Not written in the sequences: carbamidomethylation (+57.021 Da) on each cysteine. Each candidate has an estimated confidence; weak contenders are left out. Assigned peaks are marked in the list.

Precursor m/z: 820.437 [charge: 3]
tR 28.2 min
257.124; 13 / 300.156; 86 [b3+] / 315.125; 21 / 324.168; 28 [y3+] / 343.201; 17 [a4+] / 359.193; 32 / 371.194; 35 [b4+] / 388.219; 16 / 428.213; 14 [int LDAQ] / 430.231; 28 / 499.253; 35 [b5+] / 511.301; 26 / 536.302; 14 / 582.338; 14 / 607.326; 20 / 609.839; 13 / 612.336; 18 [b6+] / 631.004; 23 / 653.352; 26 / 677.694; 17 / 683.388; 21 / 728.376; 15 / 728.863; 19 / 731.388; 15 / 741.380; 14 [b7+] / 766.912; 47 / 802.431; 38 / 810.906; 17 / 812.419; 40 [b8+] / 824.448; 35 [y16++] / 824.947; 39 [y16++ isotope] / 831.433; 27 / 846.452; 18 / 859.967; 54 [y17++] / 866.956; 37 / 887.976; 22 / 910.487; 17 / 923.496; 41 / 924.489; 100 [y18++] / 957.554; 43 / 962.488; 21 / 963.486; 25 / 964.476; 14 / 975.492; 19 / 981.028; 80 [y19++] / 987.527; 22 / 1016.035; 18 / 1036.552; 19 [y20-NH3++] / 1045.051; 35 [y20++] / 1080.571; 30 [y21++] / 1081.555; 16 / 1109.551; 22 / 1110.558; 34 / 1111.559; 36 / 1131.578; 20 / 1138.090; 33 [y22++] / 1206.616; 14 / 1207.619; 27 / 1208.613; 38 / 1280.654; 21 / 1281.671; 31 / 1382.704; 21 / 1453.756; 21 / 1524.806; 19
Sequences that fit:
- ALDAQLEAGTVQSRPLDVSALHAP | 90%
Modified residues: none
Chemical formula: C106H175N31O36
Monoisotopic mass: 2458.2816 Da
Cleavages seen: 8 of 23
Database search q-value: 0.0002
Order taken from the database: A1-L2, G9-L21, H22-P24

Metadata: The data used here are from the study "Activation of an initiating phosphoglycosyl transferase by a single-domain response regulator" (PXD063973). The sample originates from Myxococcus xanthus DK 1622. Recorded for this sample: strain: DK1622 background; material: cells. Protease for the digest: trypsin. The measurements used Orbitrap Exploris 480 as the mass spectrometer and HCD for fragmentation.